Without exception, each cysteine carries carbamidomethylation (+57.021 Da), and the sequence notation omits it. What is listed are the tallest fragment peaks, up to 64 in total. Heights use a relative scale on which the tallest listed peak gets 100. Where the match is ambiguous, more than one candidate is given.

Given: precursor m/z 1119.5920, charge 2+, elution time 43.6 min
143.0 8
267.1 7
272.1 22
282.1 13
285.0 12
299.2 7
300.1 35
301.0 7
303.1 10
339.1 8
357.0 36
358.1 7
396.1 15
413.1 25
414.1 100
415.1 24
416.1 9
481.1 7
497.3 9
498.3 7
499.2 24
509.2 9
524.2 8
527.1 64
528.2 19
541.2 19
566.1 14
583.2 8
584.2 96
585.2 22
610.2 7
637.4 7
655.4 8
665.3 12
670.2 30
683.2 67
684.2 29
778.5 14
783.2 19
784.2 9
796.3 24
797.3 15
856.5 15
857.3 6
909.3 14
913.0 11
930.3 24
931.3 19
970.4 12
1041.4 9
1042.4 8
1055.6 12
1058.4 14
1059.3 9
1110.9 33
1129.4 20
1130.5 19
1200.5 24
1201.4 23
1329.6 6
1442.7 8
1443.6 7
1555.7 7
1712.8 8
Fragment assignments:
413.1 y3 +HEK
541.2 y4 +Q
670.2 y5 +E
783.2 y6 +L
930.3 y7 +F
1058.4 y8 +Q
1129.4 y9 +A
1200.5 y10 +A
1329.6 y11 +E
1442.7 y12 +L
1555.7 y13 +L
778.5 y13++
856.5 y15++ +GV
913.0 y16++ +I
300.1 b3 +[Acetyl]-SGI
357.0 b4 +G
414.1 b5 +G
527.1 b6 +I
584.2 b7 +G
683.2 b8 +V
796.3 b9 +L
909.3 b10 +L
524.2 y4-NH3
1041.4 y8-NH3
282.1 b3-H2O
339.1 b4-H2O
509.2 b6-H2O
566.1 b7-H2O
272.1 a3
499.2 a6
396.1 b5-H2O or y3-NH3
665.3 b8-H2O or y11++
1110.9 parent-H2O++
358.1 b4 isotope
415.1 b5 isotope
528.2 b6 isotope
585.2 b7 isotope
684.2 b8 isotope
784.2 y6 isotope
797.3 b9 isotope
1042.4 y8-NH3 isotope
1059.3 y8 isotope
1201.4 y10 isotope
1443.6 y12 isotope
Hits:
  [Acetyl]-SGIGGIGVLLEAAQFLEQHEK, probability 99%
PTMs: acetylation on the N-terminus
Molecular formula: C100H160N26O32
Share of listed intensity explained: 84%
Bonds covered: 16 of 20
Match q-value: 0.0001
Species: Drosophila melanogaster

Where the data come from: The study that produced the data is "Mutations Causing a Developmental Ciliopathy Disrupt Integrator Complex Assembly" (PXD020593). The study covers Drosophila melanogaster and Homo sapiens. Sample conditions: strain: S2. Peptides were generated by digestion with trypsin. Measured on Orbitrap Fusion. Expect fragment mass errors of up to 0.5 m/z.